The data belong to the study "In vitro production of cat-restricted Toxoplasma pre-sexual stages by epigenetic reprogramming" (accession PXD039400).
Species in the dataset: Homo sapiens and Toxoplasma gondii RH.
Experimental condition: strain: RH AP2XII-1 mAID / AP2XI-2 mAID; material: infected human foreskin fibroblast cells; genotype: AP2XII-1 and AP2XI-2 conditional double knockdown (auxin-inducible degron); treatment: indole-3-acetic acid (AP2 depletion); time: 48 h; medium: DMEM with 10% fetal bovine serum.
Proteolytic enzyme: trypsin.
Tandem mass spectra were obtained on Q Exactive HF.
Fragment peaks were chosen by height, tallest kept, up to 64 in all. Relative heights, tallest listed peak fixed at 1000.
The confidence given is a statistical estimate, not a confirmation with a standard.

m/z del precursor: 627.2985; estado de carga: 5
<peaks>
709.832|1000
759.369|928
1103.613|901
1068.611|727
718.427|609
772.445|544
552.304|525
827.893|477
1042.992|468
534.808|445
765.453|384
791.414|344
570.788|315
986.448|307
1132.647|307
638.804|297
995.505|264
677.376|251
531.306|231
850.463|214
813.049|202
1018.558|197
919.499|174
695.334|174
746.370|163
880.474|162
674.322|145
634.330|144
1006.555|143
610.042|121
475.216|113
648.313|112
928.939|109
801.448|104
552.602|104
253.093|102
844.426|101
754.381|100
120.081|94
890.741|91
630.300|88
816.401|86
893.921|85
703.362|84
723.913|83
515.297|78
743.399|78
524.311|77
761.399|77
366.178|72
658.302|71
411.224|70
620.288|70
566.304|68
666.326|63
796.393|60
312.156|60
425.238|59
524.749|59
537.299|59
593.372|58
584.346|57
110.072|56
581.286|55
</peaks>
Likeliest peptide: DHLVTMHDVLDAMHVYDSTRDETYLR
Confidence in the match: high
Matched intensity: 33% | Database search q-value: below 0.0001 | Order taken from the database: D1-H2, V4-D8, Y16-D17, S18-R20, D21-R26
Fragment matches: 110.07 = imm H; 253.09 = b2+; 366.18 = b3+; 475.22 = b8++; 524.75 = b9++; 570.79 = y9++; 581.29 = b10++; 638.80 = b11++; 674.32 = b12++; 709.83 = y11++; 759.37 = y12++; 796.39 = y6+; 827.89 = y13++; 928.94 = y15++; 986.45 = y16++; 1042.99 = y17++